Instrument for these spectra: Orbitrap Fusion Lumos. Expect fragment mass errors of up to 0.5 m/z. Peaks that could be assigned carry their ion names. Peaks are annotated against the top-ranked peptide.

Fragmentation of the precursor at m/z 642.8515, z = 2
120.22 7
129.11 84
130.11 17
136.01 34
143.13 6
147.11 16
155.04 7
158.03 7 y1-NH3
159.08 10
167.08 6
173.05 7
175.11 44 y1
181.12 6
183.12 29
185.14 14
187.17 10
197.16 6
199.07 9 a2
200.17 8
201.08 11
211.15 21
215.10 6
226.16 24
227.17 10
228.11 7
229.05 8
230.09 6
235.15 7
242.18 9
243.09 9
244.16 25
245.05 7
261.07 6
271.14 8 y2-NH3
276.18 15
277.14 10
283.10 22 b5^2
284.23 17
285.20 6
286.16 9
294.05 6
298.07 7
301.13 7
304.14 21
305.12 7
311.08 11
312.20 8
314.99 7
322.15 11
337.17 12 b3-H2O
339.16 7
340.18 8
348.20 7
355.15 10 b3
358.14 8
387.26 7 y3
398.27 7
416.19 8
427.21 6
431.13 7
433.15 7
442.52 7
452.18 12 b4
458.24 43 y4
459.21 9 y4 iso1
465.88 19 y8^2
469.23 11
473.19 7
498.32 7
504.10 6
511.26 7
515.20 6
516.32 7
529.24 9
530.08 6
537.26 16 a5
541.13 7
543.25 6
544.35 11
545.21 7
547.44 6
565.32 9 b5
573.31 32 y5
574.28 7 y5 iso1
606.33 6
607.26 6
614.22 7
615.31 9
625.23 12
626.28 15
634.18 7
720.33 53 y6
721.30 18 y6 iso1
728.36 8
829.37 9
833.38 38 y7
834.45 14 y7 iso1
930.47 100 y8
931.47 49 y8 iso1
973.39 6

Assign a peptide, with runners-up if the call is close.
[-17.0265]-QDKPLFDAVIR
Certainty: 99%

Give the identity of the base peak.
Ion: y8. m/z: 930.47. Corresponds to the last 8 residues (PLFDAVIR), charge 1+.

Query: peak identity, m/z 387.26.
At m/z 387.26 the ion is y3, which denotes the last 3 residues (VIR), charge 1+.

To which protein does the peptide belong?
Protein timeless homolog (Timeless, Q9R1X4), residues 74 to 84.